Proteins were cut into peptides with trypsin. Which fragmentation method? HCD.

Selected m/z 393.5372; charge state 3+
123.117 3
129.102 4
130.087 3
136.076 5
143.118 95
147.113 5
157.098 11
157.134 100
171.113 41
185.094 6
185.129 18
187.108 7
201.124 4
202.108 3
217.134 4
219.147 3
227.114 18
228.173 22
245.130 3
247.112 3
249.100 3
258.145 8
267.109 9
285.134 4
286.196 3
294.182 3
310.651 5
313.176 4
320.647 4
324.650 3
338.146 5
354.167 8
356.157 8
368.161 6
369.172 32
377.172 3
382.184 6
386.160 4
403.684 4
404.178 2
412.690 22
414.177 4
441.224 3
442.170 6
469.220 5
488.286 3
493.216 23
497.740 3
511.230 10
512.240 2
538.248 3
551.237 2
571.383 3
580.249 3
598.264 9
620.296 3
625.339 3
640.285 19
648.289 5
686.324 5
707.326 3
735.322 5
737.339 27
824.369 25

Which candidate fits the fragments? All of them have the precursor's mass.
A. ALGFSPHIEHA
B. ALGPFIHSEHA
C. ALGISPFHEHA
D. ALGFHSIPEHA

Option C: ALGISPFHEHA.

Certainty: near certain
Peak labels:
y2 227.114
y3 356.157
y4 493.216
y4^2 247.112
y5 640.285
y5^2 320.647
y6 737.339
y6^2 369.172
y7 824.369
y7^2 412.690
y9^2 497.740
b2 185.129
y3-H2O 338.146
y7-H2O^2 403.684
a2 157.134
int LG-CO 143.118
int SP-CO 157.098
int LG 171.113
int SP 185.094
int IS 201.124
int PF-CO 217.134
int PF 245.130
int HE-H2O 249.100
int GIS 258.145
int HE 267.109
int FH 285.134
int FHE 414.177
int SPFH 469.220
int PFHE 511.230
int FHEH 551.237
int PFHEH 648.289